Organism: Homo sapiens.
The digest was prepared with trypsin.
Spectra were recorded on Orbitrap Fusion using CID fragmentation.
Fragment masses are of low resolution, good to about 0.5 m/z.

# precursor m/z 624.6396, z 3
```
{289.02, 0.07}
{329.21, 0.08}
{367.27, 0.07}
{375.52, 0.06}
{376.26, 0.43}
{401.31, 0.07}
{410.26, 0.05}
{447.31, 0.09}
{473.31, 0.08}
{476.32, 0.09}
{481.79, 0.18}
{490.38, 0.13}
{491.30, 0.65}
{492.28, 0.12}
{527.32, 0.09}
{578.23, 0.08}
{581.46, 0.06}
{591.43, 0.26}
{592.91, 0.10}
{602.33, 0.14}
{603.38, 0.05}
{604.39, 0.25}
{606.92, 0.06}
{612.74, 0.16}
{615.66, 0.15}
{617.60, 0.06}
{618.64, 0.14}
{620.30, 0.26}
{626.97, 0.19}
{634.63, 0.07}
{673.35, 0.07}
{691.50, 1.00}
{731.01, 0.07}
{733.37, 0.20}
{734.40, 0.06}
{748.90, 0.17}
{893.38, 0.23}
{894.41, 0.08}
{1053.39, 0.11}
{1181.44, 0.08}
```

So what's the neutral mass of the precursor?
1870.897 Da, the result of (m/z minus 1.00728) times 3.

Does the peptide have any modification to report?
Modified: yes (a TMT 6/10/11-plex tag on the N-terminus, carbamidomethylation on C5, carbamidomethylation on C6 and a TMT 6/10/11-plex tag on K11).

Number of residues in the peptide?
It contains 11 residues.

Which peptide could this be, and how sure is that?
  (+229.16)-VFQEC(+57.02)C(+57.02)QAEDK(+229.16) | 0.99

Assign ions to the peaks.
329.21 b1 | 367.27 b4++ | 376.26 y1 | 401.31 y5-H2O++ | 410.26 y5++ | 447.31 b5++ | 473.31 y2-H2O | 476.32 b2 | 490.38 y6++ | 491.30 y2 | 492.28 y2 iso1 | 527.32 b6++ | 591.43 b7++ | 602.33 y3-H2O | 604.39 b3 | 618.64 precursor-H2O+++ | 620.30 y3 | 626.97 b8++ | 634.63 y8++ | 673.35 y4-H2O | 691.50 b9++ or y4 | 733.37 b4 | 734.40 b4 iso1 | 748.90 b10++ | 893.38 b5 | 894.41 b5 iso1 | 1053.39 b6 | 1181.44 b7

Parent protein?
Albumin (ALB, P02769, Bos taurus), residues 187 to 197.